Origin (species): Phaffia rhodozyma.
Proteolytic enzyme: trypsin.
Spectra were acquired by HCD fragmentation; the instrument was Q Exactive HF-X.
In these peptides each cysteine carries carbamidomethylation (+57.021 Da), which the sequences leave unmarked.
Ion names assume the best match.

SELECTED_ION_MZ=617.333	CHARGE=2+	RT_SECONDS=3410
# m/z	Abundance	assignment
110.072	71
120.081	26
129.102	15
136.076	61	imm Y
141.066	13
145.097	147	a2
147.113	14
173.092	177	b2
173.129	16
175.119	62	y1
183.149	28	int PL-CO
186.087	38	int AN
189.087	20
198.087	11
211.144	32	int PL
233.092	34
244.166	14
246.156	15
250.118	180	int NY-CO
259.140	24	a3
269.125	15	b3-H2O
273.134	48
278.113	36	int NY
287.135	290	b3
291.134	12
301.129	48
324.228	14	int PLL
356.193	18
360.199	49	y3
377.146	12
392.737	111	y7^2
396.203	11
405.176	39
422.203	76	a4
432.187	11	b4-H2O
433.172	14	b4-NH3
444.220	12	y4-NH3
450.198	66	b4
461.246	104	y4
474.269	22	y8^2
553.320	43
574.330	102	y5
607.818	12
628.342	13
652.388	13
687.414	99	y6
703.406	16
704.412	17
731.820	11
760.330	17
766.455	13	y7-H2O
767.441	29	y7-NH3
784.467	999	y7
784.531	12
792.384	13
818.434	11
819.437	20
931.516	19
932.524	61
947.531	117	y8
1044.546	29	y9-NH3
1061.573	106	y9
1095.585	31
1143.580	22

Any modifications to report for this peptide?
Modifications to report: none.

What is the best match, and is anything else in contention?
TANYPLLTGQR
Confidence: 99%
Lower-ranked matches: none in contention

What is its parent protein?
V-type proton ATPase catalytic subunit A (A0A0F7SJ71), residues 454 to 464.